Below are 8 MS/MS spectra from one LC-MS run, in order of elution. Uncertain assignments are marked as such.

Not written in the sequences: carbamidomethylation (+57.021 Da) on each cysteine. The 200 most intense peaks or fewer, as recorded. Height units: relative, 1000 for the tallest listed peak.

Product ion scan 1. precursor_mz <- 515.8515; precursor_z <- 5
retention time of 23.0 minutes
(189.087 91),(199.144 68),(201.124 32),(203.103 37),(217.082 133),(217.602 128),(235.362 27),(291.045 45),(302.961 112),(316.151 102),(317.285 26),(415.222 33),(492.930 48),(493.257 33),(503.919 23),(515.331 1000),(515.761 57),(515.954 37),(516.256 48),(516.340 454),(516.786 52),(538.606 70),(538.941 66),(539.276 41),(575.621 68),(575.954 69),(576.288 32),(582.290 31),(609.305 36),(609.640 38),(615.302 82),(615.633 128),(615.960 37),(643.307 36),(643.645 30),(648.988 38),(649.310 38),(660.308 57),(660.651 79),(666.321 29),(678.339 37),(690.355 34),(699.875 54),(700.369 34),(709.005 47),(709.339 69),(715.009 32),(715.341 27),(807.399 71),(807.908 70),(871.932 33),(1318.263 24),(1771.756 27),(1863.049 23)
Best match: SEVVESTTESQDKENSHQKKER
Probability correct: 90%
Assigned peaks: 189.09 a2, 217.08 b2, 316.15 b3, 415.22 b4, 538.61 y13³⁺, 538.94 y13³⁺+i, 539.28 y13³⁺+2i, 615.30 y15³⁺, 615.63 y15³⁺+i, 648.99 y16³⁺, 807.40 y13²⁺, 807.91 y13²⁺+i, 871.93 y14²⁺

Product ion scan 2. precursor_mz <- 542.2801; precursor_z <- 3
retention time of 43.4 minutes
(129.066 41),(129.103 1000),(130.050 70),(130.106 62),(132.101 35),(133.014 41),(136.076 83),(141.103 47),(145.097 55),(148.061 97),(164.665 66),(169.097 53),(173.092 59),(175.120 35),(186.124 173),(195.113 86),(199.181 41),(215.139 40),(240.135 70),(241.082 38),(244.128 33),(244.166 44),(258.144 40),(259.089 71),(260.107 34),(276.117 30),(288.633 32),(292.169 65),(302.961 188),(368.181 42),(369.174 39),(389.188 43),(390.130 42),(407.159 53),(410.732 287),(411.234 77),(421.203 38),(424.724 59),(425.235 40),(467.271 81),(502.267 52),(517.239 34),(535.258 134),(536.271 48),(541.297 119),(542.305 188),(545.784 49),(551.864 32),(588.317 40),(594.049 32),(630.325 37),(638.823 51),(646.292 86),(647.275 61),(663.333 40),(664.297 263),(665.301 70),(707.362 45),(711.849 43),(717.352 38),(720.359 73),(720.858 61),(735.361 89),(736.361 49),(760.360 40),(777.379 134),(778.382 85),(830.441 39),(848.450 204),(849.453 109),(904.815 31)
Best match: GKYKEELIEKMQE
Probability correct: 99%
Assigned peaks: 130.05 y1-H2O, 136.08 immonium Y, 148.06 y1, 169.10 b2-NH3, 186.12 b2, 240.14 int(KE-H2O), 258.14 int(KE), 259.09 y2-NH3, 260.11 int(MQ), 276.12 y2, 368.18 b6²⁺, 389.19 y6²⁺, 390.13 y3-NH3, 407.16 y3, 424.72 b7²⁺, 502.27 int(IEKM), 517.24 y4-H2O, 535.26 y4, 536.27 parent-H2O³⁺, 545.78 b9²⁺, 588.32 b5-H2O, 630.33 y10-NH3²⁺, 638.82 y10²⁺, 646.29 y5-H2O, 647.28 y5-NH3, 664.30 y5, 665.30 y5+i, 711.85 y11-NH3²⁺, 717.35 b6-H2O, 720.36 y11²⁺, 720.86 y11²⁺+i, 735.36 b6, 736.36 b6+i, 760.36 y6-NH3, 777.38 y6, 778.38 y6+i, 830.44 b7-H2O, 848.45 b7, 849.45 b7+i

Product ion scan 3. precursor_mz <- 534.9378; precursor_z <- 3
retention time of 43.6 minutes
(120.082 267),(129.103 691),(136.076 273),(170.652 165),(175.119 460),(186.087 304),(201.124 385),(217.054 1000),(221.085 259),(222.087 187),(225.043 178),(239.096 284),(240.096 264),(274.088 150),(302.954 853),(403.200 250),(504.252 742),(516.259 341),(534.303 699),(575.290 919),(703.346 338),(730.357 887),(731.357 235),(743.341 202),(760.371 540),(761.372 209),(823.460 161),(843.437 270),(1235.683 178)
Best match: KCNLVDIGQATNNR
Probability correct: 99%
Assigned peaks: 175.12 y1, 186.09 int(GQ), 403.20 y3, 504.25 y4, 516.26 b4, 575.29 y5, 703.35 y6, 730.36 b6, 731.36 b6+i, 743.34 y7-NH3, 760.37 y7, 761.37 y7+i, 843.44 b7

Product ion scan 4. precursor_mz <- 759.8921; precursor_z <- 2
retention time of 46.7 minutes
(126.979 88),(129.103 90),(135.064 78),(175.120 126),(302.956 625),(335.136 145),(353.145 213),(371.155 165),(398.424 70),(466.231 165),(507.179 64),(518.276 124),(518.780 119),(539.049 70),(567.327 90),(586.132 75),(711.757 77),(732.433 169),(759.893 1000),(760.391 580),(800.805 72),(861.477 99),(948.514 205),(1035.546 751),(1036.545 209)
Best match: (-17.03)-QATSISSETKNTLR
Probability correct: 90%
Assigned peaks: 175.12 y1, 353.15 b4-H2O, 371.16 b4, 466.23 b5-H2O, 518.28 y9²⁺, 518.78 y9²⁺+i, 732.43 y6, 759.89 parent²⁺, 760.39 parent²⁺+i, 861.48 y7, 948.51 y8, 1035.55 y9, 1036.55 y9+i

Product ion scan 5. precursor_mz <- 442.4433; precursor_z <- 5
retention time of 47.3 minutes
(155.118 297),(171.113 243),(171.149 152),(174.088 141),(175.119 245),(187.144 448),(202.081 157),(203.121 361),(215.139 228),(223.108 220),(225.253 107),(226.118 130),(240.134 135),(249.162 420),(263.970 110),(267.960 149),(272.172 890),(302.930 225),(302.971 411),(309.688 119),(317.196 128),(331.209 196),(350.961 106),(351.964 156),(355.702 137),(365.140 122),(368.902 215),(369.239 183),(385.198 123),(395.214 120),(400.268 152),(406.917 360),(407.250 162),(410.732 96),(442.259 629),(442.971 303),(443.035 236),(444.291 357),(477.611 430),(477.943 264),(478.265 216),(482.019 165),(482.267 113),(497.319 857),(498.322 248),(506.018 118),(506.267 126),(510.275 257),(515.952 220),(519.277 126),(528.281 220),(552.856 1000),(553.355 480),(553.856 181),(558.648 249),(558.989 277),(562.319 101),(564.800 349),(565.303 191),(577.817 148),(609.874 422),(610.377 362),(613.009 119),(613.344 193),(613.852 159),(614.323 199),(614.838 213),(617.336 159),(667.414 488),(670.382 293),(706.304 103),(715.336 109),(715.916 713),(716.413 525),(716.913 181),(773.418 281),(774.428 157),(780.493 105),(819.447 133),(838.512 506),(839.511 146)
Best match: GLNSYKDPDNPGRIALPKPR
Probability correct: 99%
Assigned peaks: 171.11 b2, 174.09 int(NS-CO), 175.12 y1, 202.08 int(NS), 249.16 y4²⁺, 272.17 y2, 368.90 y10³⁺, 369.24 y10³⁺+i, 400.27 y3, 406.92 y11³⁺, 407.25 y11³⁺+i, 477.61 y13³⁺, 477.94 y13³⁺+i, 497.32 y4, 498.32 y4+i, 515.95 y14³⁺, 552.86 y10²⁺, 553.36 y10²⁺+i, 553.86 y10²⁺+2i, 558.65 y15³⁺, 609.87 y11²⁺, 610.38 y11²⁺+i, 613.01 y16³⁺, 613.34 y16³⁺+i, 715.92 y13²⁺, 716.41 y13²⁺+i, 716.91 y13²⁺+2i, 773.42 y14²⁺

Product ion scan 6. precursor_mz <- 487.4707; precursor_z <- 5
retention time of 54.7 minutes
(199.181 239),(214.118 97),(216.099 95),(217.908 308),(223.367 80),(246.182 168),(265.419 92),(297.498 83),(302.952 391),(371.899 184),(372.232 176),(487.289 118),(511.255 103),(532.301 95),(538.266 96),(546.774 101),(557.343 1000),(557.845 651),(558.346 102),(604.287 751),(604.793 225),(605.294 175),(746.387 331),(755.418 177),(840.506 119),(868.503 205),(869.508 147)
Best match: GSKKNYQSQADIPIRSPFGIVK
Probability correct: 60%
Assigned peaks: 216.10 int(QS), 246.18 y2, 371.90 y10³⁺, 372.23 y10³⁺+i, 511.26 b9²⁺, 538.27 b10-NH3²⁺, 546.77 b10²⁺, 557.34 y10²⁺, 557.85 y10²⁺+i, 558.35 y10²⁺+2i, 604.29 b11²⁺, 604.79 b11²⁺+i, 605.29 b11²⁺+2i

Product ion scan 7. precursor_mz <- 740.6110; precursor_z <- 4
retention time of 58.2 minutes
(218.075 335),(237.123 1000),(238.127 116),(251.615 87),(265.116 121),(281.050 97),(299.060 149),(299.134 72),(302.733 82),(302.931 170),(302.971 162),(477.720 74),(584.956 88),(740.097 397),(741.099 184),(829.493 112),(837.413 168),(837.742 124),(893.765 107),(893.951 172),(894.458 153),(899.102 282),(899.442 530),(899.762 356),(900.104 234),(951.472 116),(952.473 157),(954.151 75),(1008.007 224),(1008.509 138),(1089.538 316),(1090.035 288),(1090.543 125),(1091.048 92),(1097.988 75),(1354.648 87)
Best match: TYGESMLYLDGQRHFNSMSGPATLRK
Probability correct: 60%
Assigned peaks: 237.12 a2, 238.13 a2+i, 265.12 b2, 893.95 y16²⁺, 894.46 y16²⁺+i, 899.10 y24³⁺, 899.44 y24³⁺+i, 951.47 y17²⁺, 1008.01 y18²⁺, 1008.51 y18²⁺+i, 1089.54 y19²⁺, 1090.04 y19²⁺+i, 1090.54 y19²⁺+2i, 1091.05 y19²⁺+3i

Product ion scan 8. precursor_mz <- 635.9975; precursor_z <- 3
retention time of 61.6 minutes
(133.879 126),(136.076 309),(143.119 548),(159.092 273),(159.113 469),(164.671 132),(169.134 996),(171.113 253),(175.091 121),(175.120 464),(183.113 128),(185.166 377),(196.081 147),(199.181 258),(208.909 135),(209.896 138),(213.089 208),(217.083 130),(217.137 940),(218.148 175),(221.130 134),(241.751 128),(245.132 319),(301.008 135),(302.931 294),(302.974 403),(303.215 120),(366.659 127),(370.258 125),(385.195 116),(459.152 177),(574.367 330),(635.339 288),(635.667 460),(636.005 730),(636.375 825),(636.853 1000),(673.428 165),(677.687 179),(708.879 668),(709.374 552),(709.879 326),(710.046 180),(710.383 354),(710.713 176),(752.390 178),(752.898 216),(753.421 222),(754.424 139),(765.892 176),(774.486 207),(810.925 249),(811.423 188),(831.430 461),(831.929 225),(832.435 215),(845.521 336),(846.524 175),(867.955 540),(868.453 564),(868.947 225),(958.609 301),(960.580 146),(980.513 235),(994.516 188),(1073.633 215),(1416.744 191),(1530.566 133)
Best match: IMASSPDMDLATVSALRK
Probability correct: 99%
Assigned peaks: 217.14 a2, 245.13 b2, 303.22 y2, 385.20 b4-H2O, 459.15 int(PDMD), 574.37 y5, 673.43 y6, 708.88 y13²⁺, 709.37 y13²⁺+i, 709.88 y13²⁺+2i, 710.38 y13²⁺+3i, 752.39 y14²⁺, 752.90 y14²⁺+i, 774.49 y7, 831.43 y16²⁺, 831.93 y16²⁺+i, 832.44 y16²⁺+2i, 845.52 y8, 846.52 y8+i, 958.61 y9, 1073.63 y10, 1416.74 y13

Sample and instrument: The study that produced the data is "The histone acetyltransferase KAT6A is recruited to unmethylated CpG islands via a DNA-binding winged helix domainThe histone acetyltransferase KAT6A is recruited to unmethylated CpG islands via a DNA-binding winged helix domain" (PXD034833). The sample under study is from Homo sapiens. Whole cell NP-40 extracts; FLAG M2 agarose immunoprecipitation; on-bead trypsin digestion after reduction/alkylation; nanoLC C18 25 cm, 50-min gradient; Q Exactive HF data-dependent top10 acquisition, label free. Sample conditions: strain: HEK293; material: cells; extract: FLAG immunoprecipitation. Protein digestion was performed with trypsin. Fragmentation by HCD; spectra measured on Q Exactive HF.